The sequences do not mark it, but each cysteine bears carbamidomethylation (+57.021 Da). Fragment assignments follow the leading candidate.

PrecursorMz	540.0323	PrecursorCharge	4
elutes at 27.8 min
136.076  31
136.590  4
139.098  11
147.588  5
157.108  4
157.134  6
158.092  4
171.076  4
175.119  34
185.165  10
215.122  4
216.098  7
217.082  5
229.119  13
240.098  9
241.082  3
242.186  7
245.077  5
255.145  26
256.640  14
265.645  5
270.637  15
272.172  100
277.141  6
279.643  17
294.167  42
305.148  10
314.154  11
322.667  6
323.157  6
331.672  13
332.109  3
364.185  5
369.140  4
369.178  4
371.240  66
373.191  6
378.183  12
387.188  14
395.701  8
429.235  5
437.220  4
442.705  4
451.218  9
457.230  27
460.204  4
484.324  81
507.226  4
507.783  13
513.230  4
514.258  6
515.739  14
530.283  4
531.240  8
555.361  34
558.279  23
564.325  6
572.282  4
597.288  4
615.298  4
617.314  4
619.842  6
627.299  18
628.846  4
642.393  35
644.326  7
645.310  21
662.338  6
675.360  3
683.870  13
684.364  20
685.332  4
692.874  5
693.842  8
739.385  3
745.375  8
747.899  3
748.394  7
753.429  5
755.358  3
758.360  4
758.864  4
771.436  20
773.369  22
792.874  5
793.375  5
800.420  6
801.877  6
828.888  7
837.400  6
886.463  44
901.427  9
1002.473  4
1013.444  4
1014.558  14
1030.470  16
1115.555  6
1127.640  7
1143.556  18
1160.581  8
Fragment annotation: 175.119 y(1)+ +R; 272.172 y(2)+ +P; 136.590 y(2)++; 371.240 y(3)+ +V; 484.324 y(4)+ +L; 555.361 y(5)+ +A; 642.393 y(6)+ +S; 771.436 y(7)+ +E; 886.463 y(8)+ +D; 1014.558 y(9)+ +K; 507.783 y(9)++; 1127.640 y(10)+ +L; 564.325 y(10)++; 628.846 y(11)++ +E; 692.874 y(12)++ +Q; 800.420 y(14)++ +SQ; 294.167 b(2)+ +RH; 147.588 b(2)++; 457.230 b(3)+ +Y; 229.119 b(3)++; 558.279 b(4)+ +T; 279.643 b(4)++; 645.310 b(5)+ +S; 323.157 b(5)++; 773.369 b(6)+ +Q; 387.188 b(6)++; 901.427 b(7)+ +Q; 451.218 b(7)++; 1030.470 b(8)+ +E; 515.739 b(8)++; 1143.556 b(9)+ +L; 572.282 b(9)++; 693.842 b(11)++ +KD; 758.360 b(12)++ +E; 801.877 b(13)++ +S; 837.400 b(14)++ +A; 157.108 y(1)-H2O+; 158.092 y(1)-NH3+; 255.145 y(2)-NH3+; 753.429 y(7)-H2O+; 619.842 y(11)-H2O++; 683.870 y(12)-H2O++; 684.364 y(12)-NH3++; 747.899 y(13)-H2O++; 748.394 y(13)-NH3++; 277.141 b(2)-NH3+; 270.637 b(4)-H2O++; 627.299 b(5)-H2O+; 314.154 b(5)-H2O++; 755.358 b(6)-H2O+; 378.183 b(6)-H2O++; 442.705 b(7)-NH3++; 1013.444 b(8)-NH3+; 507.226 b(8)-NH3++; 685.332 b(11)-NH3++; 792.874 b(13)-H2O++; 828.888 b(14)-NH3++; 429.235 a(3)+; 530.283 a(4)+; 617.314 a(5)+; 745.375 a(6)+; 1002.473 a(8)+; 1115.555 a(9)+; 216.098 int SQ; 217.082 int ES; 242.186 int LK; 245.077 int DE; 332.109 int DES; 460.204 int KDES; 136.076 imm. Y; 758.864 b(12)++ isotope; 793.375 b(13)-H2O++ isotope
Candidate peptides:
1) RHYTSQQELKDESALVPR | secure, 99%
Mods: none | Bonds covered: 16 of 17 | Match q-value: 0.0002 | Observed mass: 2156.100 Da

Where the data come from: Source species: Mus musculus. Conditions of this sample: genotype: PSD95-GFP knock-in, Cre in CaMKII excitatory neurons; neuron type: excitatory; extract: GFP nanobody pull-down of PSD95 complexes. Protease used: trypsin. Instrument: LTQ (fragmentation by HCD).